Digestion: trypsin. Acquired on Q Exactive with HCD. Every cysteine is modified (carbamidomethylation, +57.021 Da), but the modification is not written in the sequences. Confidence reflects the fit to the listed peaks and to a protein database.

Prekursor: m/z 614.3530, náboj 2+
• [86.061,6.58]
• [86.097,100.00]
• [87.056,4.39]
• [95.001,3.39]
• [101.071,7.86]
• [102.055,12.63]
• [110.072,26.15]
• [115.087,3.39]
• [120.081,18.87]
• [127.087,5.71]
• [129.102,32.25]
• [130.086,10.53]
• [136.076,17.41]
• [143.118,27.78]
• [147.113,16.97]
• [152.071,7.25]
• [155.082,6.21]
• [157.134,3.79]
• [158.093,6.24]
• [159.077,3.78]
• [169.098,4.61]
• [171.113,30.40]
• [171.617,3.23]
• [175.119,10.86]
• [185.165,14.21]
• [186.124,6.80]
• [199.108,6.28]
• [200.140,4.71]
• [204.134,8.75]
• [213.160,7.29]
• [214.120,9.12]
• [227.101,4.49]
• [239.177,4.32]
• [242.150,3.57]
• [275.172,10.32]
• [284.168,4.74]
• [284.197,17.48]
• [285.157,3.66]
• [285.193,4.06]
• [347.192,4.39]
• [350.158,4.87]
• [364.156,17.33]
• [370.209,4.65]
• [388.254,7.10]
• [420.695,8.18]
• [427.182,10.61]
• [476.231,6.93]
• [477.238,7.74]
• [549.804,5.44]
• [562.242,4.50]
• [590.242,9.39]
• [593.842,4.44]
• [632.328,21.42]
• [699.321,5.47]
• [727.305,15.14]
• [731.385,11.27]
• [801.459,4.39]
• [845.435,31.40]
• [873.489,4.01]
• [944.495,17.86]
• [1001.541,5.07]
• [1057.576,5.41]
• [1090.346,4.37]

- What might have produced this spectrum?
  VAIVNVGVEEAK (high, 99%)

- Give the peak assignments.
  86.097 imm. L/I
129.102 y(1)-H2O
845.435 y(8)
171.113 b(2)
143.118 a(2)
632.328 y(6)
944.495 y(9)
284.197 b(3)
147.113 y(1)
185.165 int. IV-CO
102.055 imm. E
731.385 y(7)
130.086 y(1)-NH3
214.120 int. VN
213.160 int. IV
476.231 y(4)
186.124 int. VN-CO
1057.576 y(10)
200.140 y(2)-H2O
370.209 int. VNVG
87.056 imm. N
347.192 y(3)

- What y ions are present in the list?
  y1, y3, y4, y6, y7, y8, y9 and y10.

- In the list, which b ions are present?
  b2 and b3.

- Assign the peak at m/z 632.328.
  The peak at m/z 632.328 comes from y(6), that is, the last 6 residues (GVEEAK), charge 1+.

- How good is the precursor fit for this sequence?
  Calc. m/z 614.3508, error +3.6 ppm.